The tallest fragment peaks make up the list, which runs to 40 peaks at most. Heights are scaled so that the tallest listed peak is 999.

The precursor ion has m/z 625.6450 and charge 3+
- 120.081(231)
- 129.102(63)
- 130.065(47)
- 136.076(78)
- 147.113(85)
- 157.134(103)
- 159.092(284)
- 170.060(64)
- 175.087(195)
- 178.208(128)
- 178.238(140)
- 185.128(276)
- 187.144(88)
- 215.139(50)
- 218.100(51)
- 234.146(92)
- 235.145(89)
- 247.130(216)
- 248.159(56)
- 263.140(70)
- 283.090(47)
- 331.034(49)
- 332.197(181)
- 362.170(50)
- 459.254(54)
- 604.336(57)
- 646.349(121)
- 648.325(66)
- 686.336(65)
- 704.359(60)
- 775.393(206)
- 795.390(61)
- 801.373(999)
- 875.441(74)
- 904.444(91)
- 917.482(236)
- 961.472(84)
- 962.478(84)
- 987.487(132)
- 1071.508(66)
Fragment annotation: y1 +K 147.113; y2 +T 248.159; y5 +ENI 604.336; y7 +NW 904.444; y8 +G 961.472; b6 686.336; b7 +D 801.373; y1-H2O 129.102; b2-NH3^2 120.081; imm(W) 159.092; y8 isotope 962.478
First choice: RVDSIDDIGNWENITK
Conf.: 90%
Other candidates: none close
Mods: none | Formula: C80H127N23O29 | Calculated mass: 1873.9170 Da | Precursor error: -2.0 ppm | Backbone bonds with an ion: 7 of 15 | Protein match: DNA ligase (LOC113496482, A0A7E5VT52) | Species: Trichoplusia ni | Order not shown by the fragments: R1-D6, N10-W11, E12-I14

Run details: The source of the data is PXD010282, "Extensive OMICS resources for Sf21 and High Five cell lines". The study's record names Spodoptera frugiperda and Trichoplusia ni. Sample details: strain: High Five; material: cells; extract: tryptic peptides, high pH reversed-phase prefractionated; method: MaxQuant Andromeda peak list, HCD FTMS. Protein cleavage by trypsin. Note that fragments of known charge are reported as if singly charged.